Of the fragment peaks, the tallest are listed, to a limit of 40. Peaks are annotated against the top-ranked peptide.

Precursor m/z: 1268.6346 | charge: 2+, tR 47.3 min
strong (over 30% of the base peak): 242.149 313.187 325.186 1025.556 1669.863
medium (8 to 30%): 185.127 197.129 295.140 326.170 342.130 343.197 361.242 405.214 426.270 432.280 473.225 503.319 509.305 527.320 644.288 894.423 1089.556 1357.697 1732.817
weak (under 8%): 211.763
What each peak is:
361.242 → y3 +TLK
432.280 → y4 +A
503.319 → y5 +A
1089.556 → y10
1732.817 → y16
185.127 → b2 +AI
313.187 → b3 +Q
426.270 → b4 +L
527.320 → b5 +T
1025.556 → y10-CH4SO
509.305 → b5-H2O
894.423 → b16-H2O^2+
242.149 → int. IQ
325.186 → int. QLT-H2O
342.130 → int. PDE
343.197 → int. QLT
644.288 → int. PDESSK
ID: AIQLTYNPDESSKPNM[+15.9949]IDAATLK 90%
Explained intensity: 78%; Backbone bonds with an ion: 9 of 22; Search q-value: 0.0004; Neutral mass: 2535.255 Da; Stretches of unproven order: A1-I2, Y6-N7, P8-K13, P14-D18, T21-K23

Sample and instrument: The sample comes from Homo sapiens. The sample: material: skin, inner arm (sun-protected). Digest: trypsin. The data come from LTQ Orbitrap Velos.